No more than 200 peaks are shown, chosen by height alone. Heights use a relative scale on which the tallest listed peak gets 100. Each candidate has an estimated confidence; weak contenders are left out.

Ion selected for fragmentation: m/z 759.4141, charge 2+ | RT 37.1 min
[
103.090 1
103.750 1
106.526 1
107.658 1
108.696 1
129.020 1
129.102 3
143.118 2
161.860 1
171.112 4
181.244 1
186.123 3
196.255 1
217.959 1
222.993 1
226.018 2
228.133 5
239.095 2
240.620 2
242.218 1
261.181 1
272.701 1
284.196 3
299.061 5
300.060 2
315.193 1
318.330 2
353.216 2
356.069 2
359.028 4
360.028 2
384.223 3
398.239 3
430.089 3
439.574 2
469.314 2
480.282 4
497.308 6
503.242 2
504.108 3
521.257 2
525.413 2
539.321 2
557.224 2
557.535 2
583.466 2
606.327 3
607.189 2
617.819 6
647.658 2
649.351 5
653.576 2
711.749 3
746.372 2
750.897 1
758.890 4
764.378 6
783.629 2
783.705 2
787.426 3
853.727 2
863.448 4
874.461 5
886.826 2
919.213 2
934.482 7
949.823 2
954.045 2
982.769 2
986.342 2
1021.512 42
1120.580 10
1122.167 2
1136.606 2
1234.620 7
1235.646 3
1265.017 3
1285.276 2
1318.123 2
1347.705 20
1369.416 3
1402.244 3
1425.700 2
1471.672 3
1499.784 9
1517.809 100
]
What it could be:
* GILNVSAVDKSTGKE (almost certain)
PTMs: none
Molecular formula: C64H112N18O24
Calculated mass: 1516.8097 Da
Precursor mass error: +2.6 ppm
Matched intensity: 63%
Bonds covered: 9 of 14
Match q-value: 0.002
From protein: Heat shock cognate 71 kDa protein (HSPA8, P11142)
Position in protein: 484-498
Protein's organism: Homo sapiens
Stretches of unproven order: G1-I2, S11-E15
Marked peaks: [(143.118, "a2"), (171.112, "b2"), (284.196, "b3"), (398.239, "b4"), (469.314, "a5"), (480.282, "b5-NH3"), (497.308, "b5"), (503.242, "y5-H2O"), (521.257, "y5"), (617.819, "y12²⁺"), (649.351, "y6"), (746.372, "y7-H2O"), (750.897, "prec-NH3²⁺"), (764.378, "y7"), (863.448, "y8"), (934.482, "y9"), (1021.512, "y10"), (1120.580, "y11"), (1234.620, "y12"), (1347.705, "y13"), (1517.809, "prec")]

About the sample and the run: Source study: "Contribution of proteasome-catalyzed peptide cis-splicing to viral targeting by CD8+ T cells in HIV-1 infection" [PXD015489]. Source species: Homo sapiens. Recorded for this sample: strain: C8166; material: T cell line cells; treatment: HIV-1 IIIB infection; extract: HLA class I-bound peptides (W6/32 immunoprecipitation). Protease digestion: not performed. The peptides were measured on Orbitrap Fusion Lumos.